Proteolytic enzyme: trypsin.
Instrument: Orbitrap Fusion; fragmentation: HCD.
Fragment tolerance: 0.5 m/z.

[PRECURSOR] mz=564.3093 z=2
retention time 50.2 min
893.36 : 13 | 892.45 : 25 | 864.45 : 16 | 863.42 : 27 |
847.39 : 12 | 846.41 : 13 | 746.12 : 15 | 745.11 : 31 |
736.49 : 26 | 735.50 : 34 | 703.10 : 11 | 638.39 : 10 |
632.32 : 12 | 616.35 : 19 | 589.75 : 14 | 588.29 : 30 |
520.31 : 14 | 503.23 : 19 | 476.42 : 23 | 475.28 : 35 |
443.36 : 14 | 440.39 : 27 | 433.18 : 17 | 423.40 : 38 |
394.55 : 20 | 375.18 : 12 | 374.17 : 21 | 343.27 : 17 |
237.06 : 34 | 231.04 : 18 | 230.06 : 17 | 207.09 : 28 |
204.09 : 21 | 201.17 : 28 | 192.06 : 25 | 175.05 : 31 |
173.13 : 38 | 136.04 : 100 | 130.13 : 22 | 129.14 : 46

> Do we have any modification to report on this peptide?
Negative.

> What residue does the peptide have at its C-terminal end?
Lysine (K)

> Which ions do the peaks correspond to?
| m/z | ion |
|---|---|
| 204.09 | y2 +GK |
| 374.17 | y4 +GL |
| 475.28 | y5 +T |
| 588.29 | y6 +L |
| 735.50 | y7 +F |
| 863.42 | y8 +Q |
| 129.14 | y1-H2O |
| 846.41 | y8-NH3 |
| 237.06 | a2 |
| 864.45 | y8 isotope |

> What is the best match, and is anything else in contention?
1. YTQFLTGLGK (near certain)